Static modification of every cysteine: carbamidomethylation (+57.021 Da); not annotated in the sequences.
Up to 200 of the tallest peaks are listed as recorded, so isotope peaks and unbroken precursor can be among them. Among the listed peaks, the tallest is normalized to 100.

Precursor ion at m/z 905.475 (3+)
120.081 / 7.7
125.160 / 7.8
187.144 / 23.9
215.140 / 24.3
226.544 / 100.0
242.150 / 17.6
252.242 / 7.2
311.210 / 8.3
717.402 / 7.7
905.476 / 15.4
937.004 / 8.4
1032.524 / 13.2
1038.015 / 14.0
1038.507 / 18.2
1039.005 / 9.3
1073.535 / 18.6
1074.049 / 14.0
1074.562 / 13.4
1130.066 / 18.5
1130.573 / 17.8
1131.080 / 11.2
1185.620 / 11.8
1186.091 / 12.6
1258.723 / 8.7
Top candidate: TLLQLASDQDELELLSLDRADVEK (fairly confident)
Modifications: none; Formula: C116H196N30O44; Cleavages seen: 7 of 23; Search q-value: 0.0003; Source protein: Eukaryotic translation initiation factor 3 subunit M (FOMPIDRAFT_1037362, S8E212); Position in protein: 151-174; Measured neutral mass: 2713.403 Da
Peak identities:
187.144	a2
215.140	b2
717.402	y6
905.476	p+++
1032.524	y9
1038.015	y18++
1038.507	y18++ iso1
1039.005	y18++ iso2
1073.535	y19++
1130.066	y20++
1130.573	y20++ iso1
1131.080	y20++ iso2
1258.723	y11

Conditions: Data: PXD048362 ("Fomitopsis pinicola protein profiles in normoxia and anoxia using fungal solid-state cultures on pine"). Organism: Fomitopsis pinicola. The enzyme used for digestion was trypsin. MS used: Orbitrap Exploris 480.